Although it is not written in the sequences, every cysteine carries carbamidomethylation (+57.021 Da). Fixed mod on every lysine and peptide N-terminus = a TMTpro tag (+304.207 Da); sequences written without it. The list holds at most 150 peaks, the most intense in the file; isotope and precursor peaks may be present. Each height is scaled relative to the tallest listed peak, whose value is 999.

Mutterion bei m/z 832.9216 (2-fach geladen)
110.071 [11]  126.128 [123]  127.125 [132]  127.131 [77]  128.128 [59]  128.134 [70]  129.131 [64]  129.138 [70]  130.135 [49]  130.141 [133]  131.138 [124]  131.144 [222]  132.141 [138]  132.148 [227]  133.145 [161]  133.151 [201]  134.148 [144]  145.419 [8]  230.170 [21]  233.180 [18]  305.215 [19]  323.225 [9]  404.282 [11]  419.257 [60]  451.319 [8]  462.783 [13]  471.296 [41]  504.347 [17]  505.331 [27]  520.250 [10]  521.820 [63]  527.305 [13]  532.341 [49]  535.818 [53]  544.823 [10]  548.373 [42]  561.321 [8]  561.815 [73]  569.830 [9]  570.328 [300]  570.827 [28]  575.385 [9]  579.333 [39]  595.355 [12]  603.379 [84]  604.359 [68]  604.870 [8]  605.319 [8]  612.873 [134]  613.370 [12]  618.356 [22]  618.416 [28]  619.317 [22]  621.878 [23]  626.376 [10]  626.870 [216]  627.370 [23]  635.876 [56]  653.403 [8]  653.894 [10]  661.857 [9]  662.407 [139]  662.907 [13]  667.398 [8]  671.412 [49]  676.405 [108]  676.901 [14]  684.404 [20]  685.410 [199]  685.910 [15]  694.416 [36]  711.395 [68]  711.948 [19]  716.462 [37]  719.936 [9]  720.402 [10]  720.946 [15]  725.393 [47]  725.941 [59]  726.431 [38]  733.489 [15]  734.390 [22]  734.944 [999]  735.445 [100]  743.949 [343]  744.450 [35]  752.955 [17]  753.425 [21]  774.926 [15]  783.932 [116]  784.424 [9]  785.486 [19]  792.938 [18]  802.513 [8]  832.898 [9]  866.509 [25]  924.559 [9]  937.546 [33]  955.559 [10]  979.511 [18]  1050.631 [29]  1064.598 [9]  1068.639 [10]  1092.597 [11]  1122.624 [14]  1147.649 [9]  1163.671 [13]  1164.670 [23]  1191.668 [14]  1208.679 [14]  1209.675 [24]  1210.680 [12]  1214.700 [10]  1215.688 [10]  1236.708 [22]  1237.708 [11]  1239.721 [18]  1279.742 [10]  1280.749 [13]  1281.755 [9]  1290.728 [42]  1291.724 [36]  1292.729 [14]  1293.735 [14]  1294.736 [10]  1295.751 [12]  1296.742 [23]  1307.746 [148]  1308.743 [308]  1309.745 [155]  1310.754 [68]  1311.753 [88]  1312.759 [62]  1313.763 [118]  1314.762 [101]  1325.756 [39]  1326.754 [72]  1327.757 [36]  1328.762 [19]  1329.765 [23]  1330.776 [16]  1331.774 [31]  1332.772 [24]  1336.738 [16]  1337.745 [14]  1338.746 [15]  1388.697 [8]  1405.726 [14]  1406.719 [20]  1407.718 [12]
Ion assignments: 126.128 = reporter ion, 127.125 = reporter ion, 127.131 = reporter ion, 128.128 = reporter ion, 128.134 = reporter ion, 129.131 = reporter ion, 129.138 = reporter ion, 130.135 = reporter ion, 130.141 = reporter ion, 131.138 = reporter ion, 131.144 = reporter ion, 132.141 = reporter ion, 132.148 = reporter ion, 133.145 = reporter ion, 133.151 = reporter ion, 134.148 = reporter ion, 305.215 = whole tag, 419.257 = b1, 471.296 = b6-H3PO4^2, 504.347 = a2, 532.341 = b2, 535.818 = b7-H3PO4^2, 575.385 = a3, 603.379 = b3, 619.317 = b8-H3PO4^2, 684.404 = y6-H3PO4, 716.462 = b4, 725.393 = b10-H3PO4^2, 783.932 = parent-H3PO4^2, 785.486 = b5-H3PO4
Likeliest peptide: NLALS(ph)RES(ph)LVV (probable)
Mods: phosphorylation on S5 and phosphorylation on S8
Formula: C60[13C]7H120N16[15N]2O26P2
Precursor mass error: +0.9 ppm
Explained intensity: 31%
Bond coverage: 4 of 10
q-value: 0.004
Species: Homo sapiens
Neutral mass: 1663.829 Da
Order not fixed by the main ion series: S5-V11

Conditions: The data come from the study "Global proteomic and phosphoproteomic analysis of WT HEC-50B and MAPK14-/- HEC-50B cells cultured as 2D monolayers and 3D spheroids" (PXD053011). Biological source: Homo sapiens. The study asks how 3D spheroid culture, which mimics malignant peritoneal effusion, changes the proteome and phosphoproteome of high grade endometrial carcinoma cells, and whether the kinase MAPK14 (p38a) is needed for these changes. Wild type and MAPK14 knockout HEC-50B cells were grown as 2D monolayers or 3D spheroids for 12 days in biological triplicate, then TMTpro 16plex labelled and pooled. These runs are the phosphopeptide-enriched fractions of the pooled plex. Recorded for this sample: strain: HEC-50B; material: cells; time: 12 days culture; extract: phosphopeptides (Fe-NTA enrichment); mixed conditions: wild type and MAPK14 knockout, 2D monolayer and 3D spheroid; fraction: 1. Enzyme: trypsin. Instrument: Orbitrap Exploris 480; fragmentation: HCD.